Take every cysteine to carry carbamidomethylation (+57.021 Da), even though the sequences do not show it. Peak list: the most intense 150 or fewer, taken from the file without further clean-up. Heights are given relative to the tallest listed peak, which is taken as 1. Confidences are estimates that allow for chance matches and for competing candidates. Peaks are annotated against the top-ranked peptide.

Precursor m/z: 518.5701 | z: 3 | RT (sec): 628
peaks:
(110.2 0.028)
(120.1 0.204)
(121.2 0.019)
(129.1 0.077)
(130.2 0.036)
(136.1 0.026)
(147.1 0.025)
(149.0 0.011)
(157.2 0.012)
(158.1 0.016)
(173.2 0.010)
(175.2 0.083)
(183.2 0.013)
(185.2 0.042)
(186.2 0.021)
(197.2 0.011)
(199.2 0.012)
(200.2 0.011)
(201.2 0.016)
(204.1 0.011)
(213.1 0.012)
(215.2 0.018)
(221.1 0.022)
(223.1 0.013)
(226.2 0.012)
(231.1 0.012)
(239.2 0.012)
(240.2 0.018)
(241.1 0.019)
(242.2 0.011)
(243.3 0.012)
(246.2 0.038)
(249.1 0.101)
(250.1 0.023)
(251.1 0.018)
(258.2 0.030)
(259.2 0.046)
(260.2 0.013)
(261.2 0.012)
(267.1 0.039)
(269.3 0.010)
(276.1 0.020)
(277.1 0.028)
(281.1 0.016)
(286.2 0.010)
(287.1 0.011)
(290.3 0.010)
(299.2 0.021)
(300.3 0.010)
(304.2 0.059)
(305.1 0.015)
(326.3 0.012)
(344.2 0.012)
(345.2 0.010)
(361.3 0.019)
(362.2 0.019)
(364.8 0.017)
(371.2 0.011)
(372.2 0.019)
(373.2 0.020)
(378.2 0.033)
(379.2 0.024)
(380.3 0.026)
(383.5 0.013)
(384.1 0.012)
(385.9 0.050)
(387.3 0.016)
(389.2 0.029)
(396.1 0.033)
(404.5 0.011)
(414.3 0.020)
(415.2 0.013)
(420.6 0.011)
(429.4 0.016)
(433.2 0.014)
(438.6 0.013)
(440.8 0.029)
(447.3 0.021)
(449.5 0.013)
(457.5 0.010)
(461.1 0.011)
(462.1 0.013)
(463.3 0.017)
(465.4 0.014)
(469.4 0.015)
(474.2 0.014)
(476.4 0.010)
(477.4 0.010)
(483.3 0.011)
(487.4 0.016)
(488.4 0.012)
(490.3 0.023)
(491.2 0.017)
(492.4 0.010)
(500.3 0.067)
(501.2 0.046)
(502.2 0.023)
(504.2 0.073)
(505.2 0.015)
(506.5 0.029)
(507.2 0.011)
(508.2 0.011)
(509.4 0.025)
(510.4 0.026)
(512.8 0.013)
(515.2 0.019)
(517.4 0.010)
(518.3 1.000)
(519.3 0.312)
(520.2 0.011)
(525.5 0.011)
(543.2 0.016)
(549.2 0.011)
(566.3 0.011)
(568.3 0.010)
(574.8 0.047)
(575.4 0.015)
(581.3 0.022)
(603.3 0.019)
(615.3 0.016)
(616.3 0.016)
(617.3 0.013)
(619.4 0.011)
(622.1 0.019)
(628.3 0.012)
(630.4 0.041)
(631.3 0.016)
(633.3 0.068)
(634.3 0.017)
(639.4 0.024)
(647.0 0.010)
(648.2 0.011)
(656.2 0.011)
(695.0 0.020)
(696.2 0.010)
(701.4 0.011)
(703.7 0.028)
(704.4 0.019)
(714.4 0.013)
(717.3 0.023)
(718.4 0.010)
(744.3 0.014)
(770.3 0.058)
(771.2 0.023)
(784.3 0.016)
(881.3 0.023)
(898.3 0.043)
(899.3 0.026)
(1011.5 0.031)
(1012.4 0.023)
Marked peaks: 175.2 y1 | 304.2 y2 | 433.2 y3 | 504.2 y4 | 633.3 y5 | 770.3 y6 | 385.9 y6++ | 898.3 y7 | 1011.5 y8 | 506.5 y8++ | 574.8 y9++ | 639.4 y10++ | 277.1 b2 | 543.2 b4 | 784.3 b6 | 286.2 y2-H2O | 615.3 y5-H2O | 249.1 a2 | 515.2 a4 | 110.2 immonium H | 120.1 immonium F | 505.2 y4 13C | 634.3 y5 13C | 771.2 y6 13C | 899.3 y7 13C | 1012.4 y8 13C
Ranking:
  FEEHLQHEAEER (prob. 99%)
Modifications: none; Molecular formula: C66H96N20O24; Theoretical neutral mass: 1552.6906 Da; Precursor error: -1.4 ppm; Share of listed intensity explained: 24%; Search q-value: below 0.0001; Source protein: Universal stress protein G (uspG, Q8XBT3); Precursor neutral mass: 1552.688 Da

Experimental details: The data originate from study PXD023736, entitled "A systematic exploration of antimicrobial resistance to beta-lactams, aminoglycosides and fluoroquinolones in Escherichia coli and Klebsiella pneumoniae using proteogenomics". The sample originates from Escherichia coli. Sample conditions: material: cell pellet; medium: Mueller-Hinton II broth; time: overnight culture. Proteins were digested with trypsin. Spectra were recorded on Orbitrap Fusion Lumos using HCD fragmentation. Expect fragment mass errors of up to 0.5 m/z.